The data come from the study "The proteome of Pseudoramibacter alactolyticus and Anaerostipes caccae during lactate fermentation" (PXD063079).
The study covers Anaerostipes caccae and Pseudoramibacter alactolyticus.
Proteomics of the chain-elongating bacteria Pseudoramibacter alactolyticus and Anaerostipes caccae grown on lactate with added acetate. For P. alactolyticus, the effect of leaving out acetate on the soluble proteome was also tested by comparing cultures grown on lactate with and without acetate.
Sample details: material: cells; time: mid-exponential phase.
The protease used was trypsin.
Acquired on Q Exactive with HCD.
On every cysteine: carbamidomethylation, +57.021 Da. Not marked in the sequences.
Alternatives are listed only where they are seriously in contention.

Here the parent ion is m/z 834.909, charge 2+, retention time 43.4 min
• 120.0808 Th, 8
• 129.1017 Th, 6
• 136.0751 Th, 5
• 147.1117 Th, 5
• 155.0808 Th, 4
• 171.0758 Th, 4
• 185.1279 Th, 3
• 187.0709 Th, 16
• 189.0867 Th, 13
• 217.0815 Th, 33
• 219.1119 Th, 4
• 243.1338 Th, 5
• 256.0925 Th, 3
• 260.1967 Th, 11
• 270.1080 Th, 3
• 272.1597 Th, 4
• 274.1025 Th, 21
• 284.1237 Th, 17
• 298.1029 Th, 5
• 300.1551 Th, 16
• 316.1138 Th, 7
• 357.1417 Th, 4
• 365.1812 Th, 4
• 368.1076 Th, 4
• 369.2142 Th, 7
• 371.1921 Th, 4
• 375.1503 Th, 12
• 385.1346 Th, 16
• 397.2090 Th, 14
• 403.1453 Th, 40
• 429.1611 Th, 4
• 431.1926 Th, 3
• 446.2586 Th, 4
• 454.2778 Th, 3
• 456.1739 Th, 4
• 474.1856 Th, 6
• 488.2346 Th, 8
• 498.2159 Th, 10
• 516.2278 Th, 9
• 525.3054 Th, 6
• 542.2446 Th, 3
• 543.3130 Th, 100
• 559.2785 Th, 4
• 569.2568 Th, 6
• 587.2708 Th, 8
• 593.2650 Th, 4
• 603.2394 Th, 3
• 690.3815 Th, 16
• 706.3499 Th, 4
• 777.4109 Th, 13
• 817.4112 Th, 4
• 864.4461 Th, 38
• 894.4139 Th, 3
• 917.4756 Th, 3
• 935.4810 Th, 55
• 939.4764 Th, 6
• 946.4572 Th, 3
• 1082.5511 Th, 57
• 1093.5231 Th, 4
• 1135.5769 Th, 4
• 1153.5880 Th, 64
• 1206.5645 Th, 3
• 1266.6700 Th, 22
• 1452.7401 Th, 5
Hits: {"SEGEIAFASSFPGEIK": "99%"}
PTMs: none; Chemical formula: C75H113N17O26; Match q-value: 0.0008; Observed mass: 1667.803 Da
Fragment matches:
  120.0808 Imm-F
  129.1017 y1-18
  147.1117 y1
  155.0808 int PG
  185.1279 int IA
  187.0709 int EG
  189.0867 a2
  217.0815 b2
  219.1119 int AF
  243.1338 int EI
  256.0925 b3-18
  260.1967 y2
  274.1025 b3
  284.1237 int PGE
  298.1029 int EGE-18
  300.1551 int GEI
  316.1138 int EGE
  371.1921 int GEIA
  375.1503 a4
  385.1346 b4-18
  397.2090 int PGEI
  403.1453 b4
  431.1926 int FPGE
  446.2586 y4
  488.2346 a5
  498.2159 b5-18
  516.2278 b5
  525.3054 y5-18
  543.3130 y5
  569.2568 b6-18
  587.2708 b6
  690.3815 y6
  777.4109 y7
  864.4461 y8
  917.4756 y9-18
  935.4810 y9
  1082.5511 y10
  1135.5769 y11-18
  1153.5880 y11
  1266.6700 y12
  1452.7401 y14